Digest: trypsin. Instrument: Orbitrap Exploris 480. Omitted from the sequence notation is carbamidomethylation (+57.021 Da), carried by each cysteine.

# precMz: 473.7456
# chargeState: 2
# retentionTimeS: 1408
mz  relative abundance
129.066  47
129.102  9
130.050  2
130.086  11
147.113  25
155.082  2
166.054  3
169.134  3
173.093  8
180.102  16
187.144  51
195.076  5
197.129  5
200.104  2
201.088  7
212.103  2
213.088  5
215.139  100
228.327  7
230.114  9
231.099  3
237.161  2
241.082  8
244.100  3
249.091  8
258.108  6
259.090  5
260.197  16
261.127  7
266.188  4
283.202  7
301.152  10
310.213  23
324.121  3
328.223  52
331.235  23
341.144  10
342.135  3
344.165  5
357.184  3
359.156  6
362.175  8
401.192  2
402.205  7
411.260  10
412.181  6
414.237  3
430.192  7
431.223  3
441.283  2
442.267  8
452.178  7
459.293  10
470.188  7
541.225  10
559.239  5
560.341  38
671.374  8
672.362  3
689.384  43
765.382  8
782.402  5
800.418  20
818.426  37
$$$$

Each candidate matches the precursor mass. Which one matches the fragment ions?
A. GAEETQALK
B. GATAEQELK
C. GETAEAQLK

A
Matched fragment ions of the b and y series: 9 for A, 7 for B and 5 for C.

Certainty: 99%
Peak assignments:
129.066 b2
129.102 y1-H2O
130.086 y1-NH3
147.113 y1
230.114 a3
258.108 b3
260.197 y2
301.152 int(TQA)
331.235 y3
341.144 int(ETQ-H2O)
359.156 int(ETQ)
414.237 int(TQAL)
430.192 int(ETQA)
441.283 y4-H2O
442.267 y4-NH3
459.293 y4
470.188 b5-H2O
560.341 y5
671.374 y6-H2O
672.362 y6-NH3
689.384 y6
800.418 y7-H2O
818.426 y7